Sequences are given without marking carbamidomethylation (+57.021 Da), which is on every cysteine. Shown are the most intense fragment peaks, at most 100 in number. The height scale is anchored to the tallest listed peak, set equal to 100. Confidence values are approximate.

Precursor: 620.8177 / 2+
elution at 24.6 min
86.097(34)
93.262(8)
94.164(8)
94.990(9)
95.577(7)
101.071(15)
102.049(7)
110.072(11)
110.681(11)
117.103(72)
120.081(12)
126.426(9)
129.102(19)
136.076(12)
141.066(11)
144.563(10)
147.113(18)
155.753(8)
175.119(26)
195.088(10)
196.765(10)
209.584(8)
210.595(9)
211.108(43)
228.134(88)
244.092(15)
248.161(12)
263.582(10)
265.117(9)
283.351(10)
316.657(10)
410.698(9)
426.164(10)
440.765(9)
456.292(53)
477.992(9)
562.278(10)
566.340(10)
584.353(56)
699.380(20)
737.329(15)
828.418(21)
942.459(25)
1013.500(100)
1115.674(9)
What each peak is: 175.119: y(1); 456.292: y(4); 584.353: y(5); 699.380: y(6); 828.418: y(7); 942.459: y(8); 1013.500: y(9); 228.134: b(2); 562.278: y(10)-H2O^2+; 211.108: b(2)-NH3; 244.092: internal-NE; 86.097: immonium L/I; 101.071: immonium Q
Candidate sequences:
1. VQANEDQPAIR (prob. 0.99)
Mods: none | Monoisotopic mass: 1239.6208 Da | Bond coverage: 7 of 10 | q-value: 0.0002 | Protein: Bile salt export pump (LOC127378842, A0A8C4HBF1) | Neutral mass: 1239.621 Da | Residues the ladder does not order: V1-Q2, P8-I10

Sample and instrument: The sample originates from Dicentrarchus labrax. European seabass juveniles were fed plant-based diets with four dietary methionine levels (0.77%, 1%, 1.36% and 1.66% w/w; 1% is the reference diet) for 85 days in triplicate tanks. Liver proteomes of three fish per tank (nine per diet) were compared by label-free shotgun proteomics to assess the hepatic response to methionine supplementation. Recorded for this sample: material: liver; time: 85 days of feeding. Peptides were produced with trypsin as the protease. Mass spectrometer: Q Exactive.